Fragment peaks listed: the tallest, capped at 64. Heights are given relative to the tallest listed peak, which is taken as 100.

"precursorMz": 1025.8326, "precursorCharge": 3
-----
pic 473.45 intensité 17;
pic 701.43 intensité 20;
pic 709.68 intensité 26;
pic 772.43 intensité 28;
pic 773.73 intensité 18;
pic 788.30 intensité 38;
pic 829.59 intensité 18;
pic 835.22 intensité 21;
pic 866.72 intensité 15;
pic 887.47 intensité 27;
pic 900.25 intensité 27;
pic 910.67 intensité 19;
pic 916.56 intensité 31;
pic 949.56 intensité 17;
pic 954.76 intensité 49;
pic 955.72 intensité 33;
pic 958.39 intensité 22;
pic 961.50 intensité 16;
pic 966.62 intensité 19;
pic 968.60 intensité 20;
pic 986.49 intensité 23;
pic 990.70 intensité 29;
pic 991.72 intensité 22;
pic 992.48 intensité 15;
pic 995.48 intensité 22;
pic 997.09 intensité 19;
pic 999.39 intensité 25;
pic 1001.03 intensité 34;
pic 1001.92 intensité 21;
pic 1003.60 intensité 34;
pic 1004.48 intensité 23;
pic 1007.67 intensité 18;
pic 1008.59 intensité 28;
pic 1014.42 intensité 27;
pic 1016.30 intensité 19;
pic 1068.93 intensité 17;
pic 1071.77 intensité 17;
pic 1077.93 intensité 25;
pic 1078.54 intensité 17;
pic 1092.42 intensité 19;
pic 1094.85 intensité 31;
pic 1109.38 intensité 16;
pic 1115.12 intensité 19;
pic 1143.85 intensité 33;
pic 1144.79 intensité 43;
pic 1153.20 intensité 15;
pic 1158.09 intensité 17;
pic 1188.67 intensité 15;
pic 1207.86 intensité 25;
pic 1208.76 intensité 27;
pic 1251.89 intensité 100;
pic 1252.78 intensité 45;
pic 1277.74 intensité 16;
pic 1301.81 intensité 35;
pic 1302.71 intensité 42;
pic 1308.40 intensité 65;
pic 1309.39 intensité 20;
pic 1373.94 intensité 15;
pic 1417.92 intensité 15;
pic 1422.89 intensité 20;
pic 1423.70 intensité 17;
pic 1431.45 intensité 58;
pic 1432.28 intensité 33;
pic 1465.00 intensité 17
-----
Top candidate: NVDMLSEMVQ[Deamidated]EHDEPILQHLQDVQVK (0.60); N[Deamidated]VDMLSEMVQEHDEPILQHLQDVQVK (0.15); NVDMLSEMVQEHDEPILQHLQDVQVK as its M+1 isotope (0.05)
Source protein: Nucleosome assembly protein 1-like 4 (CGI_10003086, K1QKW8); Precursor neutral mass: 3074.476 Da
Fragment annotation, assuming the first: 473.45 -> y4, 709.68 -> y12^2, 829.59 -> y7, 835.22 -> y21^3, 900.25 -> y15^2, 916.56 -> y23^3, 954.76 -> y24^3, 966.62 -> y8, 1078.54 -> y18^2, 1094.85 -> y9, 1115.12 -> b19-18^2, 1143.85 -> y19^2, 1207.86 -> y10, 1208.76 -> y20^2, 1251.89 -> y21^2, 1277.74 -> b11, 1301.81 -> b22^2, 1308.40 -> y22^2, 1417.92 -> y12, 1431.45 -> y24^2

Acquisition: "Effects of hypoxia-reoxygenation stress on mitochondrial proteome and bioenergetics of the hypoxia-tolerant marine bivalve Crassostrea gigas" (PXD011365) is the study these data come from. Sample source (organism): Magallana gigas. The sample: material: gill mitochondria; extract: phosphoprotein-enriched mitochondrial proteins. Enzymatic digestion was performed using trypsin. MS2 resolution: low (0.5 m/z tolerance).